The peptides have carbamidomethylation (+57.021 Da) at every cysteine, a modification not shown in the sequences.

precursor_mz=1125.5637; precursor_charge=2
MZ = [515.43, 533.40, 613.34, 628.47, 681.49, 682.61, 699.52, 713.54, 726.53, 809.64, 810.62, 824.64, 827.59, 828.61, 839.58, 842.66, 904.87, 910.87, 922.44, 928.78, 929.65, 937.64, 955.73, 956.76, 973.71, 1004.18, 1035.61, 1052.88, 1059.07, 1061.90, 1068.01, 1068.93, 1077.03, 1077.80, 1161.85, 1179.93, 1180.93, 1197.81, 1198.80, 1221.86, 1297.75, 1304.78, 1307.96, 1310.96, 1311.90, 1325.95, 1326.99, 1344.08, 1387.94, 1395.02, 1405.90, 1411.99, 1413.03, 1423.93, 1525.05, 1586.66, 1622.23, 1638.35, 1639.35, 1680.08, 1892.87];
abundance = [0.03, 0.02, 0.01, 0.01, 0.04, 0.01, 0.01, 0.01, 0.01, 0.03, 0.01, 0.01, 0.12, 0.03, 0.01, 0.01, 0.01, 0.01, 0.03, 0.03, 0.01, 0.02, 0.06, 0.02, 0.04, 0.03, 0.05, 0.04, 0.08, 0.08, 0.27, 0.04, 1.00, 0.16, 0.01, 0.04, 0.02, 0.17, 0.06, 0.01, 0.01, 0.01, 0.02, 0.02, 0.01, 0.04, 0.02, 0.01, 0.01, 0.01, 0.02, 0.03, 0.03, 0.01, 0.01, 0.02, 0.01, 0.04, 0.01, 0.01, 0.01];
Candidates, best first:
1. RSS[+79.9663]SDLITLPATTPPCPTKK, toss-up, 40%
2. RSSS[+79.9663]DLITLPATTPPCPTKK, long shot, 30%
3. RS[+79.9663]SSDLITLPATTPPCPTKK, long shot, 25%
Localization is not certain.
Protein: SH3 and PX domain-containing protein 2A (SH3PXD2A, Q5TCZ1); Position in protein: 817-836; Taxon: Homo sapiens; Observed mass: 2249.113 Da
Labelled peaks (first sequence): 515.43 = b_5-H3PO4, 628.47 = b_6-H3PO4, 827.59 = y_7, 828.61 = y_7 13C, 842.66 = b_8-H3PO4, 922.44 = b_8-H2O, 928.78 = y_8, 929.65 = y_8 13C, 955.73 = b_9-H3PO4, 956.76 = b_9-H3PO4 13C, 1035.61 = b_9-H2O, 1052.88 = b_10-H3PO4, 1077.03 = p-H3PO4++, 1179.93 = y_11-H2O, 1197.81 = y_11, 1198.80 = y_11 13C, 1310.96 = y_12, 1311.90 = y_12 13C, 1325.95 = b_13-H3PO4, 1326.99 = b_13-H3PO4 13C, 1411.99 = y_13, 1638.35 = y_15, 1639.35 = y_15 13C, 1680.08 = b_16-H3PO4

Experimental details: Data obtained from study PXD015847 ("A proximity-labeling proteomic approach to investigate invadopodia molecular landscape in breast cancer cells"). Origin (species): Homo sapiens. BioID proximity biotinylation was used to map the in-cell neighbours of the invadopodia protein Tks5 in MDA-MB-231 breast cancer cells seeded on gelatin. Biotinylated proteins captured from cells expressing full-length Tks5-BirA*, PX-domain-deleted Tks5-BirA* (short form, not localized to invadopodia) or BirA* alone were compared by label-free quantification, with biological duplicates each injected three times. Sample details: strain: MDA-MB-231; material: cells; extract: avidin pulldown of biotinylated proteins. enzyme=trypsin. Tandem mass spectra were obtained on LTQ Orbitrap Velos. MS2 resolution: low (0.5 m/z tolerance).